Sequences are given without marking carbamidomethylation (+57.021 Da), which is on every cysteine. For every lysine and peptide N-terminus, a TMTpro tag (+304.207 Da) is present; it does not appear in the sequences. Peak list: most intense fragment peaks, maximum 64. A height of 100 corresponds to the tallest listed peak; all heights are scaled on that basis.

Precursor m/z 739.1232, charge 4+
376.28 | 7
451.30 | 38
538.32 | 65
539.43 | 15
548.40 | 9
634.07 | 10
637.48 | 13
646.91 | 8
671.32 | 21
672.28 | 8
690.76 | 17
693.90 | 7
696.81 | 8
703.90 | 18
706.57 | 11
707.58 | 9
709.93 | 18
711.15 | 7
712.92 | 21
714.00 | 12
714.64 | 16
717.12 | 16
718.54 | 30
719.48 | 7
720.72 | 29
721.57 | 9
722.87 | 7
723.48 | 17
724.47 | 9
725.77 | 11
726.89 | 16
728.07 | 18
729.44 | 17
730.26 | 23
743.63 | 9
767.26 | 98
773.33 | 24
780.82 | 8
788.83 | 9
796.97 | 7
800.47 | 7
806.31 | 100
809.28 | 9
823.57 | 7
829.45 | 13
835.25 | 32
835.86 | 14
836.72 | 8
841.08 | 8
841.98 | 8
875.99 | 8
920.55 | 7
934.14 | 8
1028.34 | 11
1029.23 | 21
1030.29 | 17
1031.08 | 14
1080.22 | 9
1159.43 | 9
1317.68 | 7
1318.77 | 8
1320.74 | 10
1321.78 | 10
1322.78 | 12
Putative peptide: SSSADFGTFNTSQSHQTASAVSK (high)
Mods: only the fixed ones | Chemical formula: C113[13C]14H199N31[15N]4O45 | Monoisotopic mass: 2952.4710 Da | Share of listed intensity explained: 20% | Cleavages seen: 7 of 22 | Protein: Arf-GAP domain and FG repeat-containing protein 1 (AGFG1, P52594) | Protein's organism: Homo sapiens
Fragment annotation:
451.30 → y1
538.32 → y2
539.43 → y2 isotope
548.40 → b3-H2O or y8^2
637.48 → y3 or b4
773.33 → y19^3
796.97 → y20^3
1028.34 → y17^2
1080.22 → b18^2
1159.43 → y19^2 or b20^2
1318.77 → b10

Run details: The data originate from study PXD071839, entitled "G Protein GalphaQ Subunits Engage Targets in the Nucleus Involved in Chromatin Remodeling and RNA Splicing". Sample source (organism): Homo sapiens. Sample details: strain: HEK293A; material: cells; extract: streptavidin pulldown of biotinylated proteins; multiplexed conditions: Galphaq(Q209L)-TurboID, Galphaq(wild type)-TurboID, TurboID-CaaX control. The digestion used trypsin. Peptides were fragmented with CID and the spectra were recorded on Orbitrap Fusion. Fragment tolerance: 0.5 m/z.